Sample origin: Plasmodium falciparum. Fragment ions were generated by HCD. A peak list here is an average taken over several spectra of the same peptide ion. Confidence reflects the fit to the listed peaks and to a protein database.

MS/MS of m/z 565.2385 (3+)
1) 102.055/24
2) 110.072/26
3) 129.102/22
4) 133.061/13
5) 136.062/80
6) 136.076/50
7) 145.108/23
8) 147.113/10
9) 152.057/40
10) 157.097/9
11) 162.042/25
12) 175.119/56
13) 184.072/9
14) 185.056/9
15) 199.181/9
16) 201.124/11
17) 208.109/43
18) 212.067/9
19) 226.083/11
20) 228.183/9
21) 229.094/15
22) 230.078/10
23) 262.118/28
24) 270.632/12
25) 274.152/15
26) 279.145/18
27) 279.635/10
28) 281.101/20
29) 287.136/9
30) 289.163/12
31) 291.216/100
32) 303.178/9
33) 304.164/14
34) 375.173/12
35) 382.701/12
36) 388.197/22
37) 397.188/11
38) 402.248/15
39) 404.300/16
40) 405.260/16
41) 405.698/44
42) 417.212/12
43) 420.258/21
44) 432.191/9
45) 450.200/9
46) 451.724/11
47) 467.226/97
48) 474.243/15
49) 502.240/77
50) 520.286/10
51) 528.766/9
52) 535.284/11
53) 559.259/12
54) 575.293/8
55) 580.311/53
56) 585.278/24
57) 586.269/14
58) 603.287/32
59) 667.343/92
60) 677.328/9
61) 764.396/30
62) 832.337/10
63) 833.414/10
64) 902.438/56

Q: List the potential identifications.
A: (+144.10)-ENNTC(+57.02)S(+79.97)PSIYER
Assignment confidence: 0.99

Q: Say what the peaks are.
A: {"y1": 175.119, "y2": 304.164, "y3": 467.226, "y4": 580.311, "y5": 667.343, "y6": 764.396, "y6(2+)": 382.701, "b1": 274.152, "b2": 388.197, "b3": 502.240, "b4": 603.287, "y2-NH3": 287.136, "y3-NH3": 450.200, "y7-H3PO4": 833.414, "y7-H3PO4(2+)": 417.212, "b4-H2O": 585.278, "b6-H3PO4": 832.337, "a3": 474.243, "a4": 575.293, "internal SI": 201.124, "internal NN": 229.094, "Imm-E": 102.055, "Imm-Y": 136.076, "whole tag": 145.108}

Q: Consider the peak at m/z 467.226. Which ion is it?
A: The peak at m/z 467.226 is assigned to y3, which represents the last 3 residues (YER), charge 1+.

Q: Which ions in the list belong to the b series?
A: b1, b2, b3 and b4.